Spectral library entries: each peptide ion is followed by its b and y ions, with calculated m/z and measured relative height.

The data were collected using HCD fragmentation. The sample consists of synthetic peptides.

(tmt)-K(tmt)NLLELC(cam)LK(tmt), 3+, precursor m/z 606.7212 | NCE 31
294.22 = 500 (b1++)
325.20 = 700 (y3++)
351.24 = 1100 (b2++)
376.28 = 2800 (y1)
381.74 = 300 (y4++)
407.78 = 4299 (b3++)
464.32 = 5400 (b4++)
489.36 = 2600 (y2)
528.84 = 9999 (b5++)
585.39 = 5600 (b6++)
587.43 = 200 (b1)
649.39 = 4599 (y3)
665.40 = 3200 (b7++)
701.47 = 200 (b2)
721.94 = 1200 (b8++)
762.47 = 3200 (y4)
814.56 = 300 (b3)
891.52 = 2900 (y5)
927.64 = 400 (b4)
1004.60 = 1200 (y6)
1056.68 = 700 (b5)
1117.69 = 200 (y7)
1169.77 = 300 (b6)
1231.73 = 200 (y8)

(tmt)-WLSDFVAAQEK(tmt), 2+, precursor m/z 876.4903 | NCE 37
376.28 = 6801 (y1)
416.25 = 9999 (b1)
505.32 = 3401 (y2)
529.33 = 4199 (b2)
616.37 = 2099 (b3)
633.38 = 3300 (y3)
704.41 = 3501 (y4)
731.39 = 8798 (b4)
775.45 = 4199 (y5)
874.52 = 1400 (y6)
878.46 = 3701 (b5)
977.53 = 2800 (b6)
1021.59 = 2500 (y7)
1048.57 = 2099 (b7)
1119.60 = 1300 (b8)
1136.61 = 900 (y8)
1223.65 = 1700 (y9)
1247.66 = 500 (b9)
1336.73 = 1200 (y10)
1376.70 = 400 (b10)

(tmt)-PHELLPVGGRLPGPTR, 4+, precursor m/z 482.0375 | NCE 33
175.12 = 300 (y1)
232.64 = 700 (b2++)
297.17 = 3798 (b3++)
353.71 = 2900 (b4++)
369.55 = 1500 (y11+++)
410.25 = 300 (b5++)
427.25 = 100 (y8++)
455.76 = 2099 (y9++)
464.28 = 800 (b2)
499.30 = 100 (b12+++)
505.30 = 1800 (y10++)
527.29 = 300 (y5)
553.83 = 9999 (y11++)
565.33 = 200 (b9++)
593.32 = 1600 (b3)
610.37 = 900 (y12++)
640.38 = 200 (y6)
666.91 = 300 (y13++)
706.41 = 1200 (b4)
731.43 = 200 (y14++)
819.49 = 400 (b5)

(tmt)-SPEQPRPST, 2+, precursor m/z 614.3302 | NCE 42
120.07 = 600 (y1)
207.10 = 900 (y2)
304.15 = 4399 (y3)
317.20 = 7699 (b1)
460.25 = 500 (y4)
462.76 = 3999 (b6++)
511.29 = 400 (b7++)
543.30 = 8700 (b3)
554.80 = 1300 (b8++)
557.30 = 3798 (y5)
671.36 = 9999 (b4)
685.36 = 3501 (y6)
768.41 = 900 (b5)
814.41 = 900 (y7)
911.46 = 8197 (y8)

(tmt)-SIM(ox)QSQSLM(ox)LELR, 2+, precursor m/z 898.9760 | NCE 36
175.12 = 6957 (y1)
288.20 = 8695 (y2)
317.20 = 9999 (b1)
417.25 = 870 (y3)
430.29 = 6088 (b2)
530.33 = 2174 (y4)
577.32 = 870 (b3)
677.37 = 870 (y5)
705.38 = 870 (b4)
920.47 = 870 (b6)
1007.50 = 1305 (b7)
1092.57 = 870 (y9)
1120.59 = 870 (b8)
1220.63 = 435 (y10)

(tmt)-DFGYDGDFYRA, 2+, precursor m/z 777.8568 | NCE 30
246.16 = 400 (y2)
345.20 = 6498 (b1)
409.22 = 400 (y3)
492.27 = 1600 (b2)
549.29 = 1400 (b3)
556.29 = 9999 (y4)
712.35 = 1500 (b4)
728.34 = 8500 (y6)
733.33 = 2700 (b10++)
827.38 = 7797 (b5)
843.36 = 1000 (y7)
999.43 = 7900 (b7)
1006.43 = 300 (y8)
1063.45 = 1100 (y9)
1146.49 = 1899 (b8)
1210.52 = 2500 (y10)
1309.56 = 500 (b9)

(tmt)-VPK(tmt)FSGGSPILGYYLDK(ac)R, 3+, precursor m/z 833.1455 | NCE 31
175.12 = 1100 (y1)
329.24 = 5497 (b1)
345.22 = 9999 (y2)
392.28 = 300 (b3++)
460.25 = 300 (y3)
465.81 = 400 (b4++)
509.33 = 600 (b5++)
537.84 = 800 (b6++)
566.35 = 900 (b7++)
573.34 = 500 (y4)
609.87 = 3999 (b8++)
640.36 = 500 (y10++)
658.39 = 300 (b9++)
714.93 = 4599 (b10++)
736.40 = 1000 (y5)
771.48 = 3100 (b11++)
799.99 = 3501 (b12++)
881.52 = 1800 (b13++)
899.46 = 500 (y6)
956.48 = 3000 (y7)
963.05 = 1000 (b14++)
1019.59 = 400 (b15++)
1069.57 = 1899 (y8)
1077.11 = 4399 (b16++)
1085.10 = 7402 (y17++)
1182.65 = 300 (y9)
1218.72 = 700 (b8)
1279.70 = 1600 (y10)
1567.81 = 300 (y14)

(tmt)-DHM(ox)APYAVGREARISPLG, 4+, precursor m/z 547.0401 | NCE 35
241.63 = 3000 (b2++)
286.18 = 500 (y3)
315.15 = 6000 (b3++)
345.20 = 1600 (b1)
350.67 = 1400 (b4++)
373.21 = 200 (y4)
482.26 = 5400 (b2)
495.94 = 800 (y14+++)
516.24 = 100 (b7++)
528.30 = 300 (y10++)
577.84 = 400 (y11++)
613.35 = 1899 (y12++)
629.29 = 400 (b3)
633.99 = 200 (b15+++)
672.34 = 200 (b10++)
694.89 = 2400 (y13++)
700.33 = 400 (b4)
713.43 = 300 (y7)
743.41 = 9999 (y14++)
778.93 = 1899 (y15++)
842.47 = 200 (y8)
852.45 = 200 (y16++)